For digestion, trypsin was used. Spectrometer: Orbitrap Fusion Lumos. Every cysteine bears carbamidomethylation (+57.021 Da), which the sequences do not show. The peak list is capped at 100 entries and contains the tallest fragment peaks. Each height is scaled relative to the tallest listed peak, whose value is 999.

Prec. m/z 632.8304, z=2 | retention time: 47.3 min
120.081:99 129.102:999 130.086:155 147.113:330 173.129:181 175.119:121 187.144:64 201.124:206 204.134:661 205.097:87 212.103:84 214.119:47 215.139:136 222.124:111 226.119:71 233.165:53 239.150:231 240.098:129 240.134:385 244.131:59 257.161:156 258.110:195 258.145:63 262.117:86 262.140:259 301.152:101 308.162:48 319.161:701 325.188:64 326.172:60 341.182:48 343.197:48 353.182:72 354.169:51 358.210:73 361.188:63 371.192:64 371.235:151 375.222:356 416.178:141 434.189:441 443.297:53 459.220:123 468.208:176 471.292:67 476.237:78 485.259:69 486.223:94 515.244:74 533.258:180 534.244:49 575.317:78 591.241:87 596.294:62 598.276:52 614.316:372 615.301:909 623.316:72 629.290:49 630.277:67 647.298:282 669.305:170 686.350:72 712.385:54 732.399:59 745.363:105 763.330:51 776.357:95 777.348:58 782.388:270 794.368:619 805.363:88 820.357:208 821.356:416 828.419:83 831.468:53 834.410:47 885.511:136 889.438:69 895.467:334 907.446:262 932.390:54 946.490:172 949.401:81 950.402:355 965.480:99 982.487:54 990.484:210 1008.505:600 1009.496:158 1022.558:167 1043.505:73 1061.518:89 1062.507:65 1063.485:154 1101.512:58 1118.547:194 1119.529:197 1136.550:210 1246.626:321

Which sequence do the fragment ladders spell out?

For precursor m/z 632.8304 and charge 2+: neutral mass 1263.646 Da.

With water plus a proton (19.018) as the starting point, the y ladder from the C-terminus reads:
y1 147.113: +128.095 = K
y2 204.134: +57.021 = G
y3 319.161: +115.027 = a mass that would fit D
y4 434.189: +115.028 = D
y5 533.258: +99.069 = V
y6 647.298: +114.040 = N
y7 794.368: +147.070 = F
y8 907.446: +113.078 = L/I
y9 1008.505: +101.059 = T
y10 1136.550: +128.045 = Q
Remainder from the last y ion to MH+: 128.10 = K

b series read N-terminus first; origin at a proton (1.007):
b2 257.161: +256.154 = a gap that may be K + Q (this step gives no order)
b3 358.210: +101.049 = T
b4 471.292: +113.082 = L/I
b6 732.399: +261.107 = a gap that may be F + N (this step gives no order)
b7 831.468: +99.069 = V
b8 946.490: +115.022 = D
b9 1061.518: +115.028 = a mass that would fit D
b10 1118.547: +57.029 = G
Whole peptide (MH+, less water) minus the last b ion: 128.10 = K

These singly charged ions give only part of the sequence: KQTLFNVD[115.028 Da]GK. Any L could be I.

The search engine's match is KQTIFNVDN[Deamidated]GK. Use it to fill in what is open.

115.028 = N[Deamidated] (calculated 115.027)
The whole peptide comes to 1263.646 Da, against 1263.646 measured.

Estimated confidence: 99%
Identified fragments: 147.113: y1 +K; 204.134: y2 +G; 319.161: y3 +N[Deamidated]; 434.189: y4 +D; 533.258: y5 +V; 647.298: y6 +N; 794.368: y7 +F; 907.446: y8 +I; 1008.505: y9 +T; 1136.550: y10 +Q; 257.161: b2 +KQ; 358.210: b3 +T; 471.292: b4 +I; 732.399: b6 +FN; 831.468: b7 +V; 946.490: b8 +D; 1061.518: b9 +N[Deamidated]; 1118.547: b10 +G; 129.102: y1-H2O; 130.086: y1-NH3; 301.152: y3-H2O; 416.178: y4-H2O; 515.244: y5-H2O; 629.290: y6-H2O; 630.277: y6-NH3; 776.357: y7-H2O; 777.348: y7-NH3; 889.438: y8-H2O; 990.484: y9-H2O; 1119.529: y10-NH3; 239.150: b2-H2O; 240.134: b2-NH3; 341.182: b3-NH3; 1043.505: b9-H2O; 1101.512: b10-NH3; 443.297: a4; 187.144: int TI-CO; 214.119: int NV; 215.139: int TI; 262.117: int FN; 325.188: int QTI-H2O; 343.197: int QTI; 361.188: int FNV; 120.081: imm(F)